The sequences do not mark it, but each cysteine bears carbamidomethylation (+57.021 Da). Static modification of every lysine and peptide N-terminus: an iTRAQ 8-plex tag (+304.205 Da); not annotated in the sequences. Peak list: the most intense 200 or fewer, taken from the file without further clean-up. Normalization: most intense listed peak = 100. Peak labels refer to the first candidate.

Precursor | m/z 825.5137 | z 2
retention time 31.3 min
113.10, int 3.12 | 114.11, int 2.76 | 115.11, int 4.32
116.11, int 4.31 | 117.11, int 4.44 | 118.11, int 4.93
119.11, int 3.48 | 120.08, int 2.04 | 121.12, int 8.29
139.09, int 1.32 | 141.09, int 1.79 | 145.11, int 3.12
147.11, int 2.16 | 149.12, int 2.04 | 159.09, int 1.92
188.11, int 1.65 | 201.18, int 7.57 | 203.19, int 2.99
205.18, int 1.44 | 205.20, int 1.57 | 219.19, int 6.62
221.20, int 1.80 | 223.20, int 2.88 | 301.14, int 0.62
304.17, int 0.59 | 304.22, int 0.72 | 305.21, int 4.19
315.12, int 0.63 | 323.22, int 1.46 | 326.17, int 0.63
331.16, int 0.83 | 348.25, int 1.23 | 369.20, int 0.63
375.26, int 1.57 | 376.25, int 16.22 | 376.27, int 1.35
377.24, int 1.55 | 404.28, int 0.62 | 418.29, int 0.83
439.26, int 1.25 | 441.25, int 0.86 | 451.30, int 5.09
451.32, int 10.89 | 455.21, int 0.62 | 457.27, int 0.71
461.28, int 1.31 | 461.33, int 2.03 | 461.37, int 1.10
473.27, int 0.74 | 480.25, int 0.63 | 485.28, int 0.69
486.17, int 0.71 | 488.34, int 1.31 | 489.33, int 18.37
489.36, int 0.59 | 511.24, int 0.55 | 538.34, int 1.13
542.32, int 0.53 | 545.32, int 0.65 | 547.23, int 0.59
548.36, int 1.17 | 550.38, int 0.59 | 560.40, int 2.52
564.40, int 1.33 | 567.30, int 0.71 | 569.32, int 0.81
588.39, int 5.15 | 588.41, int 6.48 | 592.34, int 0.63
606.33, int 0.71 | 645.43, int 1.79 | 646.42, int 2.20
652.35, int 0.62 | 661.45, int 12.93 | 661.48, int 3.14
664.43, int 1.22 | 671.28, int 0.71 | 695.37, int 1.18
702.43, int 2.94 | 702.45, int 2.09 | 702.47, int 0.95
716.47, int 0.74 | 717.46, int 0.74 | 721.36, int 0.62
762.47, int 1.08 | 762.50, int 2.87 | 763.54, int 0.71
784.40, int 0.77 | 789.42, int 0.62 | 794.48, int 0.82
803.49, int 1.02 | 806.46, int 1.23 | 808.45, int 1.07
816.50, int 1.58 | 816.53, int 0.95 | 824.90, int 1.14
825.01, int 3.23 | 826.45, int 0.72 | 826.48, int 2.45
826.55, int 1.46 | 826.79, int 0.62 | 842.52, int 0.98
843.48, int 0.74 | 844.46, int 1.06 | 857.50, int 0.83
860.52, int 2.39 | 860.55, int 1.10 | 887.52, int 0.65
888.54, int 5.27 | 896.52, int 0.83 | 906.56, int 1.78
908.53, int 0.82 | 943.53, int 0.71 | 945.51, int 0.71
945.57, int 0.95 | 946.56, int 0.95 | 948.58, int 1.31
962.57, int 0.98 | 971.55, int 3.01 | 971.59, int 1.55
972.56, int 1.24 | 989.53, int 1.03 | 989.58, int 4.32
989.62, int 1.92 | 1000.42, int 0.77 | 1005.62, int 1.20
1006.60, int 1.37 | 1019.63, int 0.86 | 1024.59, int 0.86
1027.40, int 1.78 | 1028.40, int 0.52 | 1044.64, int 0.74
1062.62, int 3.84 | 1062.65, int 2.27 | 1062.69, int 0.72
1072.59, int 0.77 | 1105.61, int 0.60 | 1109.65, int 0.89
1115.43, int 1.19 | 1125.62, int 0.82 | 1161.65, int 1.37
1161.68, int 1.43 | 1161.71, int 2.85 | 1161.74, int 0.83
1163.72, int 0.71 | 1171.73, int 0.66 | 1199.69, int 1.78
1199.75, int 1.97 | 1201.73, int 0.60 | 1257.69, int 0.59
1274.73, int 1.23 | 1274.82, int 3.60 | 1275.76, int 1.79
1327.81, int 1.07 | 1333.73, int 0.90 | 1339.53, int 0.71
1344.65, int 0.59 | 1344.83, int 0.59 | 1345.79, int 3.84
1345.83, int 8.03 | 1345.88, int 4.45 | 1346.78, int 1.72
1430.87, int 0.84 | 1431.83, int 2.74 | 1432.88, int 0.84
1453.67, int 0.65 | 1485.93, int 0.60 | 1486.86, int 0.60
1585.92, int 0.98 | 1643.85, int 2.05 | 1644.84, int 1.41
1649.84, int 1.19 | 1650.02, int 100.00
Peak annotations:
b2+ 489.33
b1+ 376.25
y3+ 661.45
y1+ 451.32
reporter 121.12
b6+ 888.54
b3+ 588.39
reporter 118.11
reporter 117.11
reporter 115.11
b7+ 989.58
reporter 116.11
y7+ 1062.62
reporter 119.11
reporter 113.10
b7-H2O+ 971.55
y4+ 762.50
reporter 114.11
a3+ 560.40
a6+ 860.52
b5+ 702.45
a2+ 461.33
b4+ 645.43
b9+ 1199.69
parent-H2O++ 816.50
y8+ 1161.68
y2+ 564.40
y5+ 948.58
b7-H2O+ isotope 972.56
a1+ 348.25
y6+ 1005.62
Suggested sequence: ALVGGWTPIK
Confidence in the match: 99%
PTMs: only the fixed ones
Elemental formula: C64[13C]14H128N18[15N]2O18
Cleavages seen: 9 of 9
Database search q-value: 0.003
Observed mass: 1649.013 Da
Cleavage: one end was not made by the enzyme
Order taken from the database: none

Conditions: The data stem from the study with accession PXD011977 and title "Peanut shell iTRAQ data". The sample was prepared from Arachis hypogaea. iTRAQ-labelled peptides pooled, fractionated by high-pH (pH 9.8) reversed-phase HPLC on a Prominence system, fractions analysed on a TripleTOF 5600. Sample details: run type: fraction series; material: shell; extract: high-pH reversed-phase peptide fraction; itraq channels: mixed treatment conditions. The proteins were cleaved with trypsin. The measurements were made on TripleTOF 5600.